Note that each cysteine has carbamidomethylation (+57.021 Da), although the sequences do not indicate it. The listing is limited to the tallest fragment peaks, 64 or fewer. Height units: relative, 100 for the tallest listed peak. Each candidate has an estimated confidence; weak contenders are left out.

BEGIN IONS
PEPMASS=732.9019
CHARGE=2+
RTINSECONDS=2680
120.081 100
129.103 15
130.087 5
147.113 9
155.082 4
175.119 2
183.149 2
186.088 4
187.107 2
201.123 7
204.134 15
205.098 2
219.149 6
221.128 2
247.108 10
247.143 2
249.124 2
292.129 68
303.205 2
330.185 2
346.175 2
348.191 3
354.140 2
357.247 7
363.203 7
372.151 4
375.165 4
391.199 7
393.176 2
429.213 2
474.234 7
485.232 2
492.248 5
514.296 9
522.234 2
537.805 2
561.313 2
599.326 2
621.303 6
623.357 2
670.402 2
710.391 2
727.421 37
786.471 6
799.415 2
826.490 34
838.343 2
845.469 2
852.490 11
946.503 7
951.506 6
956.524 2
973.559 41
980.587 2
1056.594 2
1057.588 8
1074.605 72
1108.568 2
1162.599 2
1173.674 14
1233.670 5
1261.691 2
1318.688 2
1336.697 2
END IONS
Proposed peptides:
1. SGFVTFVGRPNVGK (secure)
Modifications: none; Elemental formula: C67H105N19O18; Monoisotopic mass: 1463.7885 Da; Mass error: +0.5 ppm; Residues the ladder does not order: S1-F3, P10-N11
Peak assignments:
  120.081 Imm-F
  1074.605 y10
  292.129 b3
  973.559 y9
  727.421 y7
  826.490 y8
  129.103 y1-H2O
  204.134 y2
  1173.674 y11
  147.113 y1
  514.296 y5
  1057.588 y10-NH3
  363.203 a4
  474.234 b5-H2O
  391.199 b4
  201.123 int(VT)
  219.149 int(FV-CO)
  951.506 b9
  621.303 b6-H2O
  492.248 b5
  130.087 y1-NH3
  348.191 int(FVT)
  1318.688 b13
  710.391 y7-NH3
  303.205 y3
  956.524 y9-NH3
  247.143 int(FV)
  1056.594 y10-H2O
  249.124 int(TF)
  670.402 y6
  221.128 int(TF-CO)
  537.805 y10 2+
  1162.599 b11
  205.098 int(GF)
  187.107 y2-NH3

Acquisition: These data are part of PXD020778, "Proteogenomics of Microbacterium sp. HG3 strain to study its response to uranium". The biological material was derived from Microbacterium sp. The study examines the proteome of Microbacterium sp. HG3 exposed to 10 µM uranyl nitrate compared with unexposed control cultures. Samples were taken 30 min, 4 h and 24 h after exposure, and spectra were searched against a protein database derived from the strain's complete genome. Recorded for this sample: strain: HG3. Protein digestion was performed with trypsin. Instrument = Q Exactive HF.